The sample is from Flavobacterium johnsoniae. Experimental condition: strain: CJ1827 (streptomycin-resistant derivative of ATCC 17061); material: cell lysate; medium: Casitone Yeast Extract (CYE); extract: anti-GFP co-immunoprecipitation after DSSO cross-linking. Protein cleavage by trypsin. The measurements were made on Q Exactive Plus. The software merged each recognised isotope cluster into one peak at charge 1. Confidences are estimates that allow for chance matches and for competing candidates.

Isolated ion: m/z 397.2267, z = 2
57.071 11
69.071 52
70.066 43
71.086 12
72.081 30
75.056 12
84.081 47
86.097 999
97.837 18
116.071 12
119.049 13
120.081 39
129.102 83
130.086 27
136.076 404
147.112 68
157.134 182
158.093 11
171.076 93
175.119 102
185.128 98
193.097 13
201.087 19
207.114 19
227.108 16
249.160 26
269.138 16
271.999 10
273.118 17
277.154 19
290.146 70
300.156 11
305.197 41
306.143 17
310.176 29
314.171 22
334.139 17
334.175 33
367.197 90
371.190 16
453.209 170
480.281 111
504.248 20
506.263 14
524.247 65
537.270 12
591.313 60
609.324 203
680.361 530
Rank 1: IAELGYK (secure, 99%)
Modified residues: none
Chemical formula: C37H60N8O11
Neutral mass: 792.439 Da
Interpreted peaks:
ion	m/z
immonium K-NH3	84.081
immonium L/I	86.097
y1-H2O	129.102
y1-NH3	130.086
immonium Y	136.076
y1	147.112
a2	157.134
b2	185.128
AE internal	201.087
ELG internal	300.156
y2	310.176
b3	314.171
LGY internal	334.175
y3	367.197
AELG internal	371.190
y4	480.281
y5-H2O	591.313
y5	609.324
y6	680.361